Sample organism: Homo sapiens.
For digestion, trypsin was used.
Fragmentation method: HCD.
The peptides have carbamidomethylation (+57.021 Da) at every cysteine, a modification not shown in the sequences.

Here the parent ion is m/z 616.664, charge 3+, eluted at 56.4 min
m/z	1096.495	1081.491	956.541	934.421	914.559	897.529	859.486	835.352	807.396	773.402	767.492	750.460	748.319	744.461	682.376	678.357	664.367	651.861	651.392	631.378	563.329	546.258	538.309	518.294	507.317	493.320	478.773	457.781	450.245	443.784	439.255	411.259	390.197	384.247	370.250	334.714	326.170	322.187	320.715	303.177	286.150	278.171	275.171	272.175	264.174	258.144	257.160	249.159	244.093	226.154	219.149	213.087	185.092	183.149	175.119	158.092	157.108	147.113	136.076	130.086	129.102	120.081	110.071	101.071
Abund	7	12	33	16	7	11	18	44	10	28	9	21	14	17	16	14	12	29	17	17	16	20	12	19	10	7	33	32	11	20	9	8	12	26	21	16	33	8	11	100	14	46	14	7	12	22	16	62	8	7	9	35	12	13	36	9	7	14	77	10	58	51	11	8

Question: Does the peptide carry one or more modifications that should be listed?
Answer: No modification to report.

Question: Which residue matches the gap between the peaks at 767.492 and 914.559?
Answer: For a gap of 147.067, the match is phenylalanine (F), with residue mass 147.068.

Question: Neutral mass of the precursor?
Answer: A neutral mass of 1846.970 Da follows from (m/z − 1.00728) × 3.

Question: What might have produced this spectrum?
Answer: RRLEIVFVSSDQDQR
Conf.: confident

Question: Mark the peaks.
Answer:
175.119: y1
303.177: y2
546.258: y4
748.319: y6
835.352: y7
934.421: y8
1081.491: y9
157.108: b2++
278.171: b4++
334.714: b5++
767.492: b6
384.247: b6++
914.559: b7
457.781: b7++
507.317: b8++
651.861: b11++
773.402: b13++
158.092: y1-NH3
286.150: y2-NH3
538.309: b4-NH3
651.392: b5-NH3
750.460: b6-NH3
897.529: b7-NH3
244.093: int DQ
101.071: imm(Q)
120.081: imm(F)

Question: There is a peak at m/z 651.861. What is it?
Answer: m/z 651.861 represents b11++, namely the first 11 residues (RRLEIVFVSSD), charge 2+.